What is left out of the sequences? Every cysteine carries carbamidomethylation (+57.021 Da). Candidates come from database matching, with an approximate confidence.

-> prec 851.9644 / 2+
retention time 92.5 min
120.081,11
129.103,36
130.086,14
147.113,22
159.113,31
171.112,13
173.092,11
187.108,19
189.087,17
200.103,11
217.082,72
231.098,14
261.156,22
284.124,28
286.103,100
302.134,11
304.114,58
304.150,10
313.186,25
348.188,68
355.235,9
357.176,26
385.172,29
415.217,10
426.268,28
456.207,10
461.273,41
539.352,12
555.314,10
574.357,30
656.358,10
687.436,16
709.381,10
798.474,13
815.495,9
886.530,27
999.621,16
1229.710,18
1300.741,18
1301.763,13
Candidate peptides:
1. TDSVATEIAQLLISNK | very strong
Modified residues: none | Elemental formula: C73H127N19O27 | Monoisotopic mass: 1701.9149 Da | Explained intensity: 89% | Neutral mass: 1701.914 Da | Residues whose order the peaks leave open: T1-D2, T6-E7
Annotated peaks:
120.081,11 <none>
129.103,36 <y1-H2O>
130.086,14 <y1-NH3>
147.113,22 <y1>
159.113,31 <internal SV-CO>
171.112,13 <internal VA>
173.092,11 <internal AT>
187.108,19 <internal SV>
189.087,17 <a2>
200.103,11 <internal AQ>
217.082,72 <b2>
231.098,14 <internal TE>
261.156,22 <y2>
284.124,28 <internal DSV-H2O>
286.103,100 <b3-H2O>
302.134,11 <internal DSV>
304.114,58 <b3>
304.150,10 <none>
313.186,25 <internal IAQ>
348.188,68 <y3>
355.235,9 <internal QLL>
357.176,26 <none>
385.172,29 <b4-H2O>
415.217,10 <internal ATEI>
426.268,28 <internal IAQL>
456.207,10 <b5-H2O>
461.273,41 <y4>
539.352,12 <none>
555.314,10 <none>
574.357,30 <y5>
656.358,10 <none>
687.436,16 <y6>
709.381,10 <none>
798.474,13 <y7-NH3>
815.495,9 <y7>
886.530,27 <y8>
999.621,16 <y9>
1229.710,18 <y11>
1300.741,18 <y12>
1301.763,13 <none>

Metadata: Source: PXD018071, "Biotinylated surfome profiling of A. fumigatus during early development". The sample was taken from Aspergillus fumigatus CEA10. Sample details: strain: CEA10; extract: SDS buffer extract. Digestion enzyme: trypsin. The mass spectrometer was Q Exactive HF.